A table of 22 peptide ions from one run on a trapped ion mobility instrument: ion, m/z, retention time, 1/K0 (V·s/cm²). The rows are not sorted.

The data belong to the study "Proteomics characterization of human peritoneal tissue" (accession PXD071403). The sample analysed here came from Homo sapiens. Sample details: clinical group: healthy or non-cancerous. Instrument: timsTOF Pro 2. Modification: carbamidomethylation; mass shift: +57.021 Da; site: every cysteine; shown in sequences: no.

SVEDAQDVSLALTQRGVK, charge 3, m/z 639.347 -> 1/K0 0.905, RT 20.0 min
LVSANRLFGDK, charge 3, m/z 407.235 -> 1/K0 0.726, RT 15.0 min
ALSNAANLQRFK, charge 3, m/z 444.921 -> 1/K0 0.769, RT 12.2 min
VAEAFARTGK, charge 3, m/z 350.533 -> 1/K0 0.673, RT 5.6 min
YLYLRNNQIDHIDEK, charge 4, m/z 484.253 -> 1/K0 0.791, RT 14.7 min
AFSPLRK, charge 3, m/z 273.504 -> 1/K0 0.639, RT 6.7 min
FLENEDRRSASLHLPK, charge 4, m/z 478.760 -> 1/K0 0.788, RT 12.9 min
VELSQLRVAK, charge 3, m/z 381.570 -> 1/K0 0.697, RT 13.5 min
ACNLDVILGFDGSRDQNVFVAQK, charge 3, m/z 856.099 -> 1/K0 0.927, RT 32.4 min
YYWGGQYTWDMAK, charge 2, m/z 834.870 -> 1/K0 1.022, RT 29.0 min
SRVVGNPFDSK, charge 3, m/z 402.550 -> 1/K0 0.755, RT 10.4 min
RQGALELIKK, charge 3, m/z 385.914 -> 1/K0 0.701, RT 8.1 min
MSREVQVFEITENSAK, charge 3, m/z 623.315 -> 1/K0 0.866, RT 19.6 min
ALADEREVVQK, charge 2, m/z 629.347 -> 1/K0 0.894, RT 7.7 min
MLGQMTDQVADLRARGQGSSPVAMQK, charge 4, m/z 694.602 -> 1/K0 0.918, RT 20.9 min
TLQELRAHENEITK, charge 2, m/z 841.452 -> 1/K0 1.063, RT 10.2 min
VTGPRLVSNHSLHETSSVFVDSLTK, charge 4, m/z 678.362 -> 1/K0 0.875, RT 22.1 min
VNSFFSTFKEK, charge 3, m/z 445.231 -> 1/K0 0.742, RT 19.5 min
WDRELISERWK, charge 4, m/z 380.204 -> 1/K0 0.699, RT 17.4 min
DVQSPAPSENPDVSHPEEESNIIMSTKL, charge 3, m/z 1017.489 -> 1/K0 0.996, RT 26.6 min
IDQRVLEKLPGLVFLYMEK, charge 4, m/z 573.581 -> 1/K0 0.830, RT 38.2 min
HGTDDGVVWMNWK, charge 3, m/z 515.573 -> 1/K0 0.800, RT 24.7 min